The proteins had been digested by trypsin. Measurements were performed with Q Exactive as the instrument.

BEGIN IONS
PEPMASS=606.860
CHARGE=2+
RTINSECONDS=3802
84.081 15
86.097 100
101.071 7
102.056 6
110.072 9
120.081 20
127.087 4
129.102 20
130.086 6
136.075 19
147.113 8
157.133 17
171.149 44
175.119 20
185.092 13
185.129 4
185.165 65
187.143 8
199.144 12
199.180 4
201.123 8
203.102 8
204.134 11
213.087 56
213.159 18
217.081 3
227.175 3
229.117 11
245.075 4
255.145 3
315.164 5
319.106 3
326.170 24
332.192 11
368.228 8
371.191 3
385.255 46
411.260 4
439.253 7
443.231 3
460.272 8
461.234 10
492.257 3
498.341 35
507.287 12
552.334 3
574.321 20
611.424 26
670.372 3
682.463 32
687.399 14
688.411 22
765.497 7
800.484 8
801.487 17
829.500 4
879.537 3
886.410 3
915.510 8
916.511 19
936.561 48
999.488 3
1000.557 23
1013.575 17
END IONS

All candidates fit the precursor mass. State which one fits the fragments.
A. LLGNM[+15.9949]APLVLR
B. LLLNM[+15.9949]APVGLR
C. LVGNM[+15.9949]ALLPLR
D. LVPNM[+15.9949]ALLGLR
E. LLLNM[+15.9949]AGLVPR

C.

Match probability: 0.99
Interpreted peaks: 86.097 is imm L/I | 185.165 is a_2 | 936.561 is y_9-CH4SO | 385.255 is y_3 | 498.341 is y_4 | 682.463 is y_6 | 611.424 is y_5 | 1000.557 is y_9 | 175.119 is y_1 | 213.159 is b_2 | 368.228 is y_3-NH3 | 765.497 is y_7-CH4SO | 829.500 is y_7 | 319.106 is GNM[+15.9949] internal | 879.537 is y_8-CH4SO
Probable second peptide in the scan: VVPDILLEQGK, 2+, precursor 605.86. Ions: 147.113 is y_1 | 199.144 is b_2 | 204.134 is y_2 | 332.192 is y_3 | 461.234 is y_4 | 574.321 is y_5 | 687.399 is y_6 | 800.484 is y_7 | 915.510 is y_8